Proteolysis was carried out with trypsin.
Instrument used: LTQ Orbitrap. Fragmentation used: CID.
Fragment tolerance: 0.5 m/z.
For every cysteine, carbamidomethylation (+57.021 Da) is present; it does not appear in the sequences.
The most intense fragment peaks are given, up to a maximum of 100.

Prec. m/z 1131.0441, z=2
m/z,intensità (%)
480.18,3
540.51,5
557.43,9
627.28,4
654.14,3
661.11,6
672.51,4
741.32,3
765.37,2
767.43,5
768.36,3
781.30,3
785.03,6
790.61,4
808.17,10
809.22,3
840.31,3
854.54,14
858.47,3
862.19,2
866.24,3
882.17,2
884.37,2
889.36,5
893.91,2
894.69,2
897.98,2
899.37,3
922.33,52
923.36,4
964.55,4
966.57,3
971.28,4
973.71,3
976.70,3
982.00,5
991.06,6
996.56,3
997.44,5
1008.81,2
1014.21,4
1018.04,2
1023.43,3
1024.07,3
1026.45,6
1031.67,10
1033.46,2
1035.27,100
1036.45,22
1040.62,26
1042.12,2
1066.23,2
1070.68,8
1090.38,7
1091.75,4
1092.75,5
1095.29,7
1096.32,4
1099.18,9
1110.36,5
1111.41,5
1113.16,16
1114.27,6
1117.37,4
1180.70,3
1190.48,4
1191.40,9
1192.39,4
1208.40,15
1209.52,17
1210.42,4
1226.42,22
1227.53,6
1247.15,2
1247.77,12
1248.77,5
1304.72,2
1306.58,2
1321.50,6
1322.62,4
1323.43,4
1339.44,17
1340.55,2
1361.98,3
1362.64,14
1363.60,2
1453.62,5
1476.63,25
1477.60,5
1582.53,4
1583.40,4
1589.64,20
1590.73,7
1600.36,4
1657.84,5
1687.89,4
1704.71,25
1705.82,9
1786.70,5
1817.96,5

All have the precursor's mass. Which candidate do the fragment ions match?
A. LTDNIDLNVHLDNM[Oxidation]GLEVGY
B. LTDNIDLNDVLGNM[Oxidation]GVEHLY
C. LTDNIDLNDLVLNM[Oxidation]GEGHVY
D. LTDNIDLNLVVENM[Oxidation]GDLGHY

The answer is C. How many b and y ions does each candidate match? 16 for A, 17 for B, 25 for C and 21 for D.

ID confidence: 0.99
Explained peaks: 1035.27 is y9, 922.33 is y8, 1040.62 is b19++, 1476.63 is y13, 1704.71 is y15, 1036.45 is y9 iso1, 1226.42 is b11, 1589.64 is y14, 1339.44 is b12, 1209.52 is b11-NH3, 1208.40 is b11-H2O, 1362.64 is y12, 1247.77 is y11, 808.17 is y7, 557.43 is b5, 1705.82 is y15 iso1, 1590.73 is y14 iso1, 661.11 is y6, 1227.53 is b11 iso1, 997.44 is b9-NH3, 1453.62 is b13, 767.43 is b7-H2O, 1786.70 is b16, 1477.60 is y13 iso1, 1248.77 is y11 iso1, 1657.84 is b15, 1210.42 is b11-NH3 iso1, 923.36 is y8 iso1, 899.37 is b8, 809.22 is y7 iso1, 654.14 is b6-H2O, 1340.55 is b12 iso1, 1363.60 is y12 iso1